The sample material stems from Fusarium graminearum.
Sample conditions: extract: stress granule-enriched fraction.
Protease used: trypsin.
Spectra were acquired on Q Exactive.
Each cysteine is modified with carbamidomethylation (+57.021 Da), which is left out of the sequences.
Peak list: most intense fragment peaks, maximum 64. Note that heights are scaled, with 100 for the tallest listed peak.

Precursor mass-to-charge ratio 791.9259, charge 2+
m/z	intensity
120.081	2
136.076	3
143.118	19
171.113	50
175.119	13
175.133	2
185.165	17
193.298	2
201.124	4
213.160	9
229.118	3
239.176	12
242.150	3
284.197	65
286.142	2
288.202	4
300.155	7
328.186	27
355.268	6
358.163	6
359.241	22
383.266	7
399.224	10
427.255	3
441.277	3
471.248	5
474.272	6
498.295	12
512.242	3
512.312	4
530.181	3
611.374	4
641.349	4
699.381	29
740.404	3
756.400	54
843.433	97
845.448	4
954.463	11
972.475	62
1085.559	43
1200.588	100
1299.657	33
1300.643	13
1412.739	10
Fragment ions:
175.119 y1
288.202 y2
359.241 y3
474.272 y4
699.381 y6
756.400 y7
843.433 y8
972.475 y9
1085.559 y10
1200.588 y11
1299.657 y12
1412.739 y13
171.113 b2
284.197 b3
383.266 b4
498.295 b5
611.374 b6
954.463 y9-H2O
143.118 a2
355.268 a4
185.165 VL-CO internal
201.124 DL-CO internal
213.160 VL internal
229.118 DL internal
300.155 DAI internal
328.186 LVD internal
358.163 DLE internal
427.255 VLVD internal
Putative peptide: AVLVDLESGPQDAIR
Conf.: 99%
Modifications: none; Formula: C68H115N19O24; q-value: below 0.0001; Observed mass: 1581.837 Da; Residues whose order the peaks leave open: A1-V2, P10-Q11